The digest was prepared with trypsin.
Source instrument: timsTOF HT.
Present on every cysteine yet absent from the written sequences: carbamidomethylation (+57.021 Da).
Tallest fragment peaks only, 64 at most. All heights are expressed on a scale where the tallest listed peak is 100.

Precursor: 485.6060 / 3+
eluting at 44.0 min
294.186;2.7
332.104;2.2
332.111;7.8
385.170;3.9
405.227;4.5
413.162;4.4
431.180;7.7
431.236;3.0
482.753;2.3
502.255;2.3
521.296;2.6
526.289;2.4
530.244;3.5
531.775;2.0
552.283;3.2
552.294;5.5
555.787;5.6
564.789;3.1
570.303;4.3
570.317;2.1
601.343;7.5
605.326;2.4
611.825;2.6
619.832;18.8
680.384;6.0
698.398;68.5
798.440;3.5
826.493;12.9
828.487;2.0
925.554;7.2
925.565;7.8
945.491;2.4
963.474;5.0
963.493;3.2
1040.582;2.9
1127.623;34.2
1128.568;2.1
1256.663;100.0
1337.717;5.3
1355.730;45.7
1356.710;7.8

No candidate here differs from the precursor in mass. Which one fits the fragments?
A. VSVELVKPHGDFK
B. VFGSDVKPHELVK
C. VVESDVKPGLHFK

C, sequence VVESDVKPGLHFK. Counting the matched b and y ions gives 3 for A, 2 for B and 11 for C.

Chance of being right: 99%
Assignments: y2 (294.19), y3 (431.24), y5 (601.34), y6 (698.40), y7 (826.49), y8 (925.57), y9 (1040.58), y10 (1127.62), y11 (1256.66), y12 (1355.73), b5 (530.24), y11-H2O^2 (619.83), y12-H2O (1337.72), ESD internal (332.11), PGLH internal (405.23), VESD internal (431.18), PGLHF internal (552.29)